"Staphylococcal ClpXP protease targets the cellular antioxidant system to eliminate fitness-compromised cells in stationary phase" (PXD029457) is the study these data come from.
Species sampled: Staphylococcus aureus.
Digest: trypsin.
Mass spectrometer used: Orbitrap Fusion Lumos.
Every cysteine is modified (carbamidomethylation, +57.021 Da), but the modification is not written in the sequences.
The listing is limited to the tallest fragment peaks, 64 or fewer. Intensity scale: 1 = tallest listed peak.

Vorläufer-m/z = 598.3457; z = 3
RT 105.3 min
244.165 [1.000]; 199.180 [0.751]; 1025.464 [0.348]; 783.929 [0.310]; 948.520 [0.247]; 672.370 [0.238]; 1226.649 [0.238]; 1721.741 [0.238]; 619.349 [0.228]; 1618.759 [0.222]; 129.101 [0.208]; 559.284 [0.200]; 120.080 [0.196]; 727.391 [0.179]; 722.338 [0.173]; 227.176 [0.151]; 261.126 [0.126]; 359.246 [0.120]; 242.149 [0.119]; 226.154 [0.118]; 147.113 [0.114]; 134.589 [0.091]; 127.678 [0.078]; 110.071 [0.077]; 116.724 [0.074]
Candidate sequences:
- LLLQVHDELIFEVPK, 99%
Modified residues: none; Formula: C85H137N19O23; Calculated mass: 1792.0135 Da; Mass error: +1.0 ppm; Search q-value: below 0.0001; Order not fixed by the main ion series: Q4-V5, H6-E8, F11-V13
Fragment matches:
244.165 [1.000] y2; 199.180 [0.751] a2; 1025.464 [0.348] ?; 783.929 [0.310] y13++; 948.520 [0.247] b8; 672.370 [0.238] ?; 1226.649 [0.238] y10; 1721.741 [0.238] ?; 619.349 [0.228] y5; 1618.759 [0.222] ?; 129.101 [0.208] y1-H2O; 559.284 [0.200] ?; 120.080 [0.196] immonium F; 727.391 [0.179] y12++; 722.338 [0.173] ?; 227.176 [0.151] b2; 261.126 [0.126] ?; 359.246 [0.120] ?; 242.149 [0.119] int LQ; 226.154 [0.118] y2-H2O; 147.113 [0.114] y1; 134.589 [0.091] ?; 127.678 [0.078] ?; 110.071 [0.077] immonium H; 116.724 [0.074] ?